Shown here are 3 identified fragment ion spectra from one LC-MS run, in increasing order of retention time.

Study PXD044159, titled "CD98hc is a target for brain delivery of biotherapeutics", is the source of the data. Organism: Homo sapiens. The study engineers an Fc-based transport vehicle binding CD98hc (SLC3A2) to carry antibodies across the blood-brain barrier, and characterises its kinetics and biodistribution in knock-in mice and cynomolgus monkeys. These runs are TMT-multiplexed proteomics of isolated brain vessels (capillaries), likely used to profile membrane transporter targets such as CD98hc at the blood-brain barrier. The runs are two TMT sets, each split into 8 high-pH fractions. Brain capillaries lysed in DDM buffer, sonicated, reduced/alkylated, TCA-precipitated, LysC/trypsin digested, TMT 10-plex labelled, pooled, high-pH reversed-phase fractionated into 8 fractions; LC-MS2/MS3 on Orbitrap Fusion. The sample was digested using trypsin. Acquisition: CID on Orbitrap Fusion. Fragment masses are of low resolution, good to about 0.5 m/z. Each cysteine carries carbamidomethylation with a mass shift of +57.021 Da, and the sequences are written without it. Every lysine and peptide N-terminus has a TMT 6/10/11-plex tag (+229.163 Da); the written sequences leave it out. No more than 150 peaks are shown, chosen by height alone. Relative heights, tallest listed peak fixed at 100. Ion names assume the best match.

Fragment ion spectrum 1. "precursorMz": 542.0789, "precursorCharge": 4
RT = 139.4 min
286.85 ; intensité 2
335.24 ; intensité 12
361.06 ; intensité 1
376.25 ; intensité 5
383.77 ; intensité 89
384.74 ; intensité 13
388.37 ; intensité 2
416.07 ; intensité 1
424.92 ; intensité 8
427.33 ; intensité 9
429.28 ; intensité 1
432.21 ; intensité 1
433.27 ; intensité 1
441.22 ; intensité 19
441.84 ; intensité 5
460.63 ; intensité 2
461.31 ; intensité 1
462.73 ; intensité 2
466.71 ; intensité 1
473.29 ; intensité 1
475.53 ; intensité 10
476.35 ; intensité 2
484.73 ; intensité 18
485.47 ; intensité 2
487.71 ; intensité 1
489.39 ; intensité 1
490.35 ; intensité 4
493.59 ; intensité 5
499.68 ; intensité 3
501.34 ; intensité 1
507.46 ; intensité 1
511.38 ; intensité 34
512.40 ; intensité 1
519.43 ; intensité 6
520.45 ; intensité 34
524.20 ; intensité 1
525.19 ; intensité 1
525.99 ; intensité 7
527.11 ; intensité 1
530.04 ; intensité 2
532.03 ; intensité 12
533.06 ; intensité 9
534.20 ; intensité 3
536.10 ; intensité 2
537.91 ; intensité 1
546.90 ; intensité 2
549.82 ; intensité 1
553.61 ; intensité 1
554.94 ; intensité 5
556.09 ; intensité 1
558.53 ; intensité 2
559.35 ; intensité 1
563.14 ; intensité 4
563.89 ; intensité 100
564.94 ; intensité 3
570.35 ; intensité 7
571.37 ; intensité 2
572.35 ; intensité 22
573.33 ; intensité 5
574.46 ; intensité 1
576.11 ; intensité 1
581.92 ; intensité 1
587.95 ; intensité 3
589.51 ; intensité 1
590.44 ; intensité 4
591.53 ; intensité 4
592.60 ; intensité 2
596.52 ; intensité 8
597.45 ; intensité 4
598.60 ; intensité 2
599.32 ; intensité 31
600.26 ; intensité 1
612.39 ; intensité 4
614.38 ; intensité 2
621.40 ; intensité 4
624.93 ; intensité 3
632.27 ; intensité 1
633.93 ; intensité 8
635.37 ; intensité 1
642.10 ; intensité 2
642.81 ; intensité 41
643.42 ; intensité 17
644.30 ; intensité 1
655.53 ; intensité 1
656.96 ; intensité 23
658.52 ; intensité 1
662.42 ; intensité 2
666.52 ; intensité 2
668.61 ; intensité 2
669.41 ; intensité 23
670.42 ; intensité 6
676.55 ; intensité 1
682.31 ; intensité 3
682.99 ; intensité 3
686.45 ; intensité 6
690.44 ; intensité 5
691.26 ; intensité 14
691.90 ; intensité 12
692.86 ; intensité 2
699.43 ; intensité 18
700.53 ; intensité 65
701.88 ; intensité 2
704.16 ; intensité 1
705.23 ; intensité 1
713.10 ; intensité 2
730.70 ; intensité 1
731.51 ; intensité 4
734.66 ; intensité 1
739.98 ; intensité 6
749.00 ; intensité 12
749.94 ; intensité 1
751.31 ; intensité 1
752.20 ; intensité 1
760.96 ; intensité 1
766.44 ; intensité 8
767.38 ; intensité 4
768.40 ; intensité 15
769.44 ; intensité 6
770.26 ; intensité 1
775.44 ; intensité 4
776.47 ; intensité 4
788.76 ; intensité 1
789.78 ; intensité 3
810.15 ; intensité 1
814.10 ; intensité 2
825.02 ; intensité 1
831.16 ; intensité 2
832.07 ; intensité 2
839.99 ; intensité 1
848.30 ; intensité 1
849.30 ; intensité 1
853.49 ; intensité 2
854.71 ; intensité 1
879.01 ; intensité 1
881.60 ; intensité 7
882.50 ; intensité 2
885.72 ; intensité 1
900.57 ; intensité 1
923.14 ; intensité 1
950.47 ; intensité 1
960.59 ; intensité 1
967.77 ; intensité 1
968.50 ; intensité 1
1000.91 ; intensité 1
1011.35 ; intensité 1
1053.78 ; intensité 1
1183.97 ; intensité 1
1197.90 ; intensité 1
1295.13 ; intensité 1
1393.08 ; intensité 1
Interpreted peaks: 563.89: y9²⁺ or b9²⁺, 383.77: y5²⁺, 700.53: b12²⁺, 642.81: y11²⁺, 520.45: y8²⁺ or b8²⁺, 511.38: b8-H2O²⁺ or y8-H2O²⁺, 599.32: y10²⁺, 669.41: y4 or b4, 656.96: b11²⁺, 572.35: y3, 441.22: b6²⁺, 484.73: b7²⁺, 699.43: y12²⁺, 768.40: b5, 335.24: y4²⁺ or b4²⁺, 749.00: y13²⁺ or b13²⁺, 427.33: y6²⁺, 766.44: y5, 570.35: b3, 881.60: b6, 769.44: b5 iso1, 376.25: y1, 573.33: y3 iso1, 621.40: b10²⁺, 767.38: y5 iso1, 612.39: b10-H2O²⁺, 462.73: y7²⁺, 853.49: y6, 571.37: b3 iso1, 882.50: b6 iso1
Best candidate: IQVVVLSASDASPPPVK
Certainty: 0.99
Formula: C93[13C]8H171N21[15N]2O28
Error: -0.4 ppm
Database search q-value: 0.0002
Measured neutral mass: 2164.286 Da

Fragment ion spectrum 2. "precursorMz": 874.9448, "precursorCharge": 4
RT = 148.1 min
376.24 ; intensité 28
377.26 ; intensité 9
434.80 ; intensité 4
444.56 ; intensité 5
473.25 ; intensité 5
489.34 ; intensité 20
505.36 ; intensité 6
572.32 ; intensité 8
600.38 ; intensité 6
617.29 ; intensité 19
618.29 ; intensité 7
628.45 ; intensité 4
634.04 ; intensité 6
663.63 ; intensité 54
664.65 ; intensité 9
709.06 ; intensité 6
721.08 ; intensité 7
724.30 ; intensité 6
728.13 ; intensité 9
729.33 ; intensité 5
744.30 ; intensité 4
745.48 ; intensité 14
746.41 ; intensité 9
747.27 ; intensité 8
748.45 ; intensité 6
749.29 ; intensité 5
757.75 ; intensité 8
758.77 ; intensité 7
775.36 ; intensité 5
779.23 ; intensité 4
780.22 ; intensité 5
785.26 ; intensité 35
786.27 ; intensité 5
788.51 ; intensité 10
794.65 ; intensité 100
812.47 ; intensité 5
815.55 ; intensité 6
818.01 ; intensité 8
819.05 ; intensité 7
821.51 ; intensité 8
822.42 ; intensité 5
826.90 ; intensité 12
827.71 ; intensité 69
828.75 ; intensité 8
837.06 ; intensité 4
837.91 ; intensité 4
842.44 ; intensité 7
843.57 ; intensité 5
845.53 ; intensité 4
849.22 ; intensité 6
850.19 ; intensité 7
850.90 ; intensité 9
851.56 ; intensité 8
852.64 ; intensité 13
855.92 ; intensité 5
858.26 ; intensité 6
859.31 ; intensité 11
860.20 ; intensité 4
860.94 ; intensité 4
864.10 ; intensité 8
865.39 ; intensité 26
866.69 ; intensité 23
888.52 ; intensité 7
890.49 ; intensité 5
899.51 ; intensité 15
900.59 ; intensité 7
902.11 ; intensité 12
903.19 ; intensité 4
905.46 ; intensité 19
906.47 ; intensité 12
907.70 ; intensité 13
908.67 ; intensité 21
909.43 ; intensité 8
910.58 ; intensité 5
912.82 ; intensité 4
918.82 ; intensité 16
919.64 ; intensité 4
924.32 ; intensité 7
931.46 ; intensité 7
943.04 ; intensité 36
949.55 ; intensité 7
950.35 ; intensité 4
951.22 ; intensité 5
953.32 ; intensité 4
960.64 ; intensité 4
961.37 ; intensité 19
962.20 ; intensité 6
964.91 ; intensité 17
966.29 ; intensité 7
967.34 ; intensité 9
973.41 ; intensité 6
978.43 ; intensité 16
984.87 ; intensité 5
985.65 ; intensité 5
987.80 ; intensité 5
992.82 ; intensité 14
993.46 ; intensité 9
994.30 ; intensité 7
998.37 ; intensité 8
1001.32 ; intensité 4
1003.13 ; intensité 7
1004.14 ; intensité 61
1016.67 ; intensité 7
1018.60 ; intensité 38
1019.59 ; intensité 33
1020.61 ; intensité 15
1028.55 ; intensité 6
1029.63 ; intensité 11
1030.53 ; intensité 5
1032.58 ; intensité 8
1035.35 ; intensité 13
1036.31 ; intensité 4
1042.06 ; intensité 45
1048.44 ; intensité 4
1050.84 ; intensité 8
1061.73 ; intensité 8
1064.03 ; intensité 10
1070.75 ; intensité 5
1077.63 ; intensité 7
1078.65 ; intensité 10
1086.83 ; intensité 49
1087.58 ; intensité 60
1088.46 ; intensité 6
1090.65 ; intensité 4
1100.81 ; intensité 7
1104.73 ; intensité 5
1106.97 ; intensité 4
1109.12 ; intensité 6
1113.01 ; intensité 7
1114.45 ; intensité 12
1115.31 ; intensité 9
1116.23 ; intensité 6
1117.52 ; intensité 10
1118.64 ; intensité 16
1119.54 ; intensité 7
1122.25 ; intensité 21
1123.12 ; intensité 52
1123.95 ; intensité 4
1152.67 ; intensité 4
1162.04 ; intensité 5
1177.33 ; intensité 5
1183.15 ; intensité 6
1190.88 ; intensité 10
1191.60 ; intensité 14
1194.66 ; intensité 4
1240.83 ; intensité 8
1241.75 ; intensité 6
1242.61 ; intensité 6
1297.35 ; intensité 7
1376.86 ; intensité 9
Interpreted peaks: 663.63: y9²⁺, 1086.83: b17²⁺, 1018.60: y6, 376.24: y1, 1122.25: b18²⁺, 489.34: y2, 617.29: y3, 905.46: y5, 964.91: b15²⁺, 992.82: y14²⁺, 745.48: y4, 906.47: y5 iso1, 1117.52: y7, 1376.86: b22²⁺, 850.90: b13²⁺, 377.26: y1 iso1, 572.32: b4, 618.29: y3 iso1
Best candidate: TLGAWGSLCNSHWDIEDAHVLCQQLK
Certainty: 0.99
Formula: C148[13C]8H240N40[15N]2O45S2
Error: +1.9 ppm
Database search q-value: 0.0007
Measured neutral mass: 3495.750 Da

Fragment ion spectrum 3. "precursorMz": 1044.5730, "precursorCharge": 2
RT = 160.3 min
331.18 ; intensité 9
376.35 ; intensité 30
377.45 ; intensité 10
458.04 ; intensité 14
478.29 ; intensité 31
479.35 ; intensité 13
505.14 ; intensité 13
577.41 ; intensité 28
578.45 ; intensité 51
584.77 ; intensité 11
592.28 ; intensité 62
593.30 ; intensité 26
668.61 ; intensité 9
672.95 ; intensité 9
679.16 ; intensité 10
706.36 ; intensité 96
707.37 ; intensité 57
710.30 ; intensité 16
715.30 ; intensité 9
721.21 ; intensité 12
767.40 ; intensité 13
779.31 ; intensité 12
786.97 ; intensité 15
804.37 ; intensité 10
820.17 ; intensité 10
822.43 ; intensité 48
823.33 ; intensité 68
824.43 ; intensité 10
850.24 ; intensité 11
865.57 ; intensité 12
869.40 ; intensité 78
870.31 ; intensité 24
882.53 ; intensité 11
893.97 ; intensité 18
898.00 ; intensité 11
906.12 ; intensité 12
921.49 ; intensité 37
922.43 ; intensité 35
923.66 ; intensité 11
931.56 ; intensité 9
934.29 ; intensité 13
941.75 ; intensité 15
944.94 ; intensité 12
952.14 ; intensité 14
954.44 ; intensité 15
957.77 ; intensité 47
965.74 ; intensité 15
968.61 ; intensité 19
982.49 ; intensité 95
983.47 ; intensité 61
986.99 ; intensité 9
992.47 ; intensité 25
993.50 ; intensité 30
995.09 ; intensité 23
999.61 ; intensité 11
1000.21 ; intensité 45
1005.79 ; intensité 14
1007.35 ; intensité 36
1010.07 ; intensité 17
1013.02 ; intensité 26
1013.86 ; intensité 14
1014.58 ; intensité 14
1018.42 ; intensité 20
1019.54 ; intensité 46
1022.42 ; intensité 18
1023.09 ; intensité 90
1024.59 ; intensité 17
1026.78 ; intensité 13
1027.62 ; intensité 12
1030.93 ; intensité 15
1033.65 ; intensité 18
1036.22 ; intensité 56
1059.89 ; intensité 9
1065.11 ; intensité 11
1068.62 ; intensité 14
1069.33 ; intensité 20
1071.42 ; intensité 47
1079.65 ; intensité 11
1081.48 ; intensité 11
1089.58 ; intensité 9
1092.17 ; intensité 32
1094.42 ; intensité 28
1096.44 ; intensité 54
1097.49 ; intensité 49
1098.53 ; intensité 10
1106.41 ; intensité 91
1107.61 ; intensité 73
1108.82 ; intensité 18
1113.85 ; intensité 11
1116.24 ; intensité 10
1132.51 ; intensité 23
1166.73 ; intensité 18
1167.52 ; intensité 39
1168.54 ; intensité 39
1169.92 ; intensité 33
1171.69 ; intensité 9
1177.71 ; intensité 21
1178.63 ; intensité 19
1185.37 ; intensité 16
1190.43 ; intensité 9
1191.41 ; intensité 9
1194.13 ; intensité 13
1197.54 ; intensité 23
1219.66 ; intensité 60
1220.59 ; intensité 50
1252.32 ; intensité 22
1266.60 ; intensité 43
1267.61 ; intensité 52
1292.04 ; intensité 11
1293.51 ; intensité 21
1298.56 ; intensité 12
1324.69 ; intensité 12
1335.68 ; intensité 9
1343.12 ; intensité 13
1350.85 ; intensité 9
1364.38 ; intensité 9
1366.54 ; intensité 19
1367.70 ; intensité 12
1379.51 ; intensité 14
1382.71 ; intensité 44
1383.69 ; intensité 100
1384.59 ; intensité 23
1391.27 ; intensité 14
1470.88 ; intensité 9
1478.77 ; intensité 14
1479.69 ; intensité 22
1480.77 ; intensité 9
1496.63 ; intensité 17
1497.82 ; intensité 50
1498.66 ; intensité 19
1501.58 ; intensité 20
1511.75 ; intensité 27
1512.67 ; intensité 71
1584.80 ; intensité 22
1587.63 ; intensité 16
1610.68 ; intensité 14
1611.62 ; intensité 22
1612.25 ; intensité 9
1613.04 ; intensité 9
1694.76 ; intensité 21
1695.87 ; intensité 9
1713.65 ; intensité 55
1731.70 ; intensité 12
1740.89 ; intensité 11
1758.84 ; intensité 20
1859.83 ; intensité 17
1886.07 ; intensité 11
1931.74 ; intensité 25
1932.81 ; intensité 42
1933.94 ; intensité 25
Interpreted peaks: 706.36: b4, 982.49: b6, 1106.41: y8, 869.40: b5, 592.28: y3, 983.47: b6 iso1, 1219.66: y9, 707.37: b4 iso1, 1096.44: b7, 1220.59: y9 iso1, 822.43: y5, 1382.71: y10, 1266.60: b9, 1167.52: b8, 921.49: y6, 478.29: b2, 376.35: y1, 577.41: b3, 1511.75: y11, 593.30: y3 iso1, 992.47: y7, 870.31: b5 iso1, 1479.69: b11-NH3, 1694.76: b13-H2O, 954.44: a6, 1610.68: y12, 1478.77: b11-H2O, 505.14: y2, 479.35: b2 iso1, 721.21: y4, 1740.89: y13-NH3, 377.45: y1 iso1, 804.37: y5-H2O, 1695.87: b13-H2O iso1, 1480.77: b11-NH3 iso1, 331.18: b1
Best candidate: TFVEYLNAVTESEK
Certainty: 0.90
Formula: C89[13C]8H152N18[15N]2O30
Error: +5.8 ppm
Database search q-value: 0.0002
Measured neutral mass: 2087.131 Da